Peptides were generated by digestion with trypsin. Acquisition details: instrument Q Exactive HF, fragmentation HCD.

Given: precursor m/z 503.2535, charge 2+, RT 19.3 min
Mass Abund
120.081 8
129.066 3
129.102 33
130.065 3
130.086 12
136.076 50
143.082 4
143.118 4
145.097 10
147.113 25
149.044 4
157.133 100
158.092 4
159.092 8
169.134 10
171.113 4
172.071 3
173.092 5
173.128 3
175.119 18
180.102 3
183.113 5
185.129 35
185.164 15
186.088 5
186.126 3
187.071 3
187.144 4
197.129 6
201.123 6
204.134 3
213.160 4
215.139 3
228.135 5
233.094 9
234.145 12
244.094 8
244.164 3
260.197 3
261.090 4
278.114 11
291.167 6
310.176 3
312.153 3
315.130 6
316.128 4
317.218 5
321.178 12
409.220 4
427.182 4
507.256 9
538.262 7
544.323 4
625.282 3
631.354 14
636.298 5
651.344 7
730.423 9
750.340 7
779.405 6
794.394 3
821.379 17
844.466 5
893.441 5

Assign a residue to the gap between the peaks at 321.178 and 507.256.
Peak-to-peak difference 186.078; matches tryptophan (W), residue mass 186.079.

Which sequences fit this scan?
ALANEWSSK (prob. 99%)

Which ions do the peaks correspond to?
{"147.11": "y1", "234.15": "y2", "321.18": "y3", "507.26": "y4", "636.30": "y5", "750.34": "y6", "821.38": "y7", "185.13": "b2", "129.10": "y1-H2O", "130.09": "y1-NH3", "157.13": "a2", "315.13": "int(ANE)", "159.09": "immonium W"}

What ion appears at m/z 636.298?
Ion: y5. m/z: 636.298. Corresponds to the last 5 residues (EWSSK), charge 1+.

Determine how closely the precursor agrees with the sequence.
The m/z should be 503.2536 in theory, so the error is -0.3 ppm.